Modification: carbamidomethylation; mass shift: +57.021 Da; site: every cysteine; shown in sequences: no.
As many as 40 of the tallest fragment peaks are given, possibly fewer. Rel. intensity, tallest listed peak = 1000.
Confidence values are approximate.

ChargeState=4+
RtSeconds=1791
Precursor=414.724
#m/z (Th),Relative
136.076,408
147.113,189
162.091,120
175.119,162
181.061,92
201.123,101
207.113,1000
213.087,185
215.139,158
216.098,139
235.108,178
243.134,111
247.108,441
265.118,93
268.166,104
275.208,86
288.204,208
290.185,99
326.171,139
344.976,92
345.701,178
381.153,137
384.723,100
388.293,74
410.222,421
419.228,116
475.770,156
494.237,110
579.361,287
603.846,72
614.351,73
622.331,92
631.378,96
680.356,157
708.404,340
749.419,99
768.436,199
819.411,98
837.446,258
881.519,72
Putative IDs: {"SFSQPDLLHQDLKK": 0.99}
PTMs: none | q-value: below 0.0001 | Source protein: Sulfite reductase [NADPH] flavoprotein component (MET10, P39692) | Organism: Saccharomyces cerevisiae | Order taken from the database: S1-F2, S3-Q4, P5-L7, Q10-D11
Fragment assignments: {"147.113": "y1", "207.113": "a2", "235.108": "b2", "275.208": "y2", "326.171": "int(PDL)", "381.153": "int(HQD)", "384.723": "y6 2+", "388.293": "y3", "410.222": "precursor-H2O 4+", "494.237": "int(LHQD)", "603.846": "y10 2+", "614.351": "y5-NH3", "631.378": "y5", "768.436": "y6", "881.519": "y7"}

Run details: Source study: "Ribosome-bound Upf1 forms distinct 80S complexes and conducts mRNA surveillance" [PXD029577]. organism=Saccharomyces cerevisiae. The study asks when and how the nonsense-mediated mRNA decay factors Upf1, Upf2 and Upf3 associate with ribosomes in yeast. FLAG-tagged wild-type and mutant Upf proteins were immunopurified with their bound ribosomes, and the input and immunopurified ribosome fractions were analysed by mass spectrometry. Biological triplicates of each strain were measured in technical triplicate. Sample conditions: method: Orbitrap Fusion Lumos, C-terminal FLAG tag dataset. Peptides were generated by digestion with trypsin.